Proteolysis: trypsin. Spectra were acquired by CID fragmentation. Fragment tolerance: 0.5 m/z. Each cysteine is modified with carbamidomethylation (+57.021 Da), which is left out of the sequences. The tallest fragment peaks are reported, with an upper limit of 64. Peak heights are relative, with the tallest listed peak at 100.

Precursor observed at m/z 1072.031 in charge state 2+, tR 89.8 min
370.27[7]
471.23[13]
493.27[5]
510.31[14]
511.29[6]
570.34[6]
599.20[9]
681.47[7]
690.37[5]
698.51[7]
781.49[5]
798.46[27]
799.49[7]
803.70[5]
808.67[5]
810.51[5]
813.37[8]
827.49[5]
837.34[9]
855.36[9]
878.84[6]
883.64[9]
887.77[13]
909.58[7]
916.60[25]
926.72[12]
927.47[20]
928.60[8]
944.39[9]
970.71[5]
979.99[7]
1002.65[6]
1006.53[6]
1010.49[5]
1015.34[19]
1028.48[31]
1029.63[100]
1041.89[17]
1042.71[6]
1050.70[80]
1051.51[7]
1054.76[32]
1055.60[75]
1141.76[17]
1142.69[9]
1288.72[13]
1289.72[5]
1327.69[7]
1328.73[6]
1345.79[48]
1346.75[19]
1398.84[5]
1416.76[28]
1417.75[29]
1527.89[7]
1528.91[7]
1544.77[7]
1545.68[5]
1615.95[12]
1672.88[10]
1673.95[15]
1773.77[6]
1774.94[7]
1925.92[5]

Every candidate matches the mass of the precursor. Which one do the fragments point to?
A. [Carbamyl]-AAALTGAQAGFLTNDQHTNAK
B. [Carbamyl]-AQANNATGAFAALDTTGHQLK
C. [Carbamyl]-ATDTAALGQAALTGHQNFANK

Answer: A
Tally of matched b and y ions: 25 for A, 2 for B and 1 for C.

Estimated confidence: 0.85
Assignments: b4 at 370.27, b5 at 471.23, b6-H2O at 510.31, b6-H2O 13C at 511.29, y5 at 570.34, b7 at 599.20, y6-NH3 at 681.47, y6 at 698.51, b9-NH3 at 781.49, b9 at 798.46, b9 13C at 799.49, y15 2+ at 808.67, y7 at 813.37, a10 at 827.49, b10-H2O or y16 2+ at 837.34, b10 at 855.36, y17 2+ at 887.77, y8-H2O at 909.58, y8 at 927.47, y8 13C at 928.60, y18 2+ at 944.39, y19-H2O 2+ at 970.71, b11 at 1002.65, y9-H2O at 1010.49, y20 2+ at 1015.34, y9 at 1028.48, y10 at 1141.76, y10 13C at 1142.69, y11 at 1288.72, y11 13C at 1289.72, y12-H2O at 1327.69, y12 at 1345.79, y12 13C at 1346.75, y13-H2O at 1398.84, y13 at 1416.76, a15 at 1417.75, y14-NH3 at 1527.89, y14-NH3 13C at 1528.91, y14 at 1544.77, y14 13C at 1545.68, y15 at 1615.95, y16 at 1672.88, y17 at 1773.77, y17 13C at 1774.94, b19 at 1925.92